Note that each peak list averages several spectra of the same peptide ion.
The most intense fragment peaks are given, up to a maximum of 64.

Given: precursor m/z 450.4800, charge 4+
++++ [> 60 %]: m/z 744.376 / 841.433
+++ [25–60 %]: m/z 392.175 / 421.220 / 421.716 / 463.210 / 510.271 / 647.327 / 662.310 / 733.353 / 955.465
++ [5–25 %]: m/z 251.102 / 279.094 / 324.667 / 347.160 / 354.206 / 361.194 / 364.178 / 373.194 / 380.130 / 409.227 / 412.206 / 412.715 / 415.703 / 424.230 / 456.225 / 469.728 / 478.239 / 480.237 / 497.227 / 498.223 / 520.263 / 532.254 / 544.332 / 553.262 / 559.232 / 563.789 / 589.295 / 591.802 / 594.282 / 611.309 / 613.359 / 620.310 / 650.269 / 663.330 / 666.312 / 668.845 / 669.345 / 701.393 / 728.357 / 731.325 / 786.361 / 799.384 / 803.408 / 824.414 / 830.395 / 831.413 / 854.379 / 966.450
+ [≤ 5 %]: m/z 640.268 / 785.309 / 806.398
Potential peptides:
1. IDYAPGGGLNPPHTHPR	secure
PTMs: none
Elemental formula: C80H119N25O23
Intensity explained: 59%
Peak annotations:
251.102	internal DY-CO
279.094	internal DY
364.178	a3
392.175	b3
409.227	y3
412.206	y7-H2O²⁺
412.715	y7-H2O²⁺ 13C
421.220	y7²⁺
421.716	y7²⁺ 13C
463.210	b4
469.728	y8-NH3²⁺
478.239	y8²⁺
510.271	y4
591.802	y11²⁺
611.309	y12-H2O²⁺
620.310	y12²⁺
647.327	y5
668.845	y13²⁺
669.345	y13²⁺ 13C
731.325	b8
744.376	y6
824.414	y7-NH3
841.433	y7
955.465	y8

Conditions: Origin (species): Zea mays. Precursor fragmentation: CID.